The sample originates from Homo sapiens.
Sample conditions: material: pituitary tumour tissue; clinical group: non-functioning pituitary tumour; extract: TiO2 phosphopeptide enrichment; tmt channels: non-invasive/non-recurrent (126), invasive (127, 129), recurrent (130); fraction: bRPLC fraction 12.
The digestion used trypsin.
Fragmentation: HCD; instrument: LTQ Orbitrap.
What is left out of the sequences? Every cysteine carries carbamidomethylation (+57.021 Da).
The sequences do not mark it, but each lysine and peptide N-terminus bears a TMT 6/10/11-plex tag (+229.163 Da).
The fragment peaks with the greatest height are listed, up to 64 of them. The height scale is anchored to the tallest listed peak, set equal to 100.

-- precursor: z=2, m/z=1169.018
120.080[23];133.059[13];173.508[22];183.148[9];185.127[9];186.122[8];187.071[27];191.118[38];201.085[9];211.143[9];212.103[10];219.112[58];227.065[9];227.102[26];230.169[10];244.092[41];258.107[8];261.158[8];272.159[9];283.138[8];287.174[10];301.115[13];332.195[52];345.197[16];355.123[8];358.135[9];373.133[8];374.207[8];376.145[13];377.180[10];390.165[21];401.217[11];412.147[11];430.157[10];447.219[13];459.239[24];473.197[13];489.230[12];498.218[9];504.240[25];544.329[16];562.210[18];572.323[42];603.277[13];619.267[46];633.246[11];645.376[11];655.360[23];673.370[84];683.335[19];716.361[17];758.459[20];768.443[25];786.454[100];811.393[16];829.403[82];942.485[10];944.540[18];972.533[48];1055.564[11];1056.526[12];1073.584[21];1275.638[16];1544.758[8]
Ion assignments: b5 (786.454) | b4 (673.370) | b6 (972.533) | b3 (572.323) | y3-H2O (244.092) | y2-H2O (187.071) | b5-H2O (768.443) | b2 (459.239) | b4-H2O (655.360) | b7 (1073.584) | a5 (758.459) | a6 (944.540) | a3 (544.329) | b1 (345.197) | int. QGD (301.115) | b7-H2O (1055.564) | a4 (645.376) | int. TLW (401.217) | y5-H2O (430.157) | intact tag (230.169) | int. AGE (258.107) | int. EGDA (373.133)
Proposed peptide: DNLTLWTSENQGDEGDAGEG (confidence 90%)
Mods: only the fixed ones; Matched intensity: 44%; Observed mass: 2336.021 Da; Order not shown by the fragments: S8-G20